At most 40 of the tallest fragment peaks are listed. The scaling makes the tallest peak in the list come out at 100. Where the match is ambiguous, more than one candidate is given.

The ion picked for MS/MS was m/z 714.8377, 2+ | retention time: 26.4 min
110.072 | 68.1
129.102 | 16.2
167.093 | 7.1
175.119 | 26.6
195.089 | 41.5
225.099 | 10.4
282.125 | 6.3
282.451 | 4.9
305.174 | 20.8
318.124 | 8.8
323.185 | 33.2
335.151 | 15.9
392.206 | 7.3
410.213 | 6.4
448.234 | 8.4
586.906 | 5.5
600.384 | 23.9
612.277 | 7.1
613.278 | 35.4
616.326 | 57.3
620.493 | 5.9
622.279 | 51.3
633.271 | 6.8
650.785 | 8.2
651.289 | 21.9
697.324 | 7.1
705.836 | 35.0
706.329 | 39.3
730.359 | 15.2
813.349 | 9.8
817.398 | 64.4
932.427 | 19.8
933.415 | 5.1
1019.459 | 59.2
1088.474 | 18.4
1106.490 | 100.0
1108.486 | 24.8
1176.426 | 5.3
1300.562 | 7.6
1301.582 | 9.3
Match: KGHSSDSNPAIC[Carbamidomethyl]R
Confidence: very strong
Elemental formula: C56H93N21O21S
Monoisotopic mass: 1427.6576 Da
From protein: RRP12-like protein (RRP12, Q5JTH9)
Protein positions: 20-32
Residues whose order the peaks leave open: S7-N8, P9-A10
Assigned peaks:
175.12: y1 +R
335.15: y2 +C[Carbamidomethyl]
448.23: y3 +I
616.33: y5 +PA
817.40: y7 +SN
932.43: y8 +D
1019.46: y9 +S
1106.49: y10 +S
622.28: y11^2 +H
1300.56: y12 +G
650.79: y12^2
323.19: b3 +KGH
410.21: b4 +S
612.28: b6 +SD
813.35: b8 +SN
318.12: y2-NH3
1088.47: y10-H2O
613.28: y11-H2O^2
305.17: b3-H2O
392.21: b4-H2O
705.84: parent-H2O^2
706.33: parent-NH3^2
167.09: internal GH-CO
195.09: internal GH
225.10: internal HS
110.07: immonium H

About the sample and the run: The analysed material came from Homo sapiens. The sample: material: cell line; strain: PEO1. Digestion protease: trypsin. MS/MS fragmentation: HCD.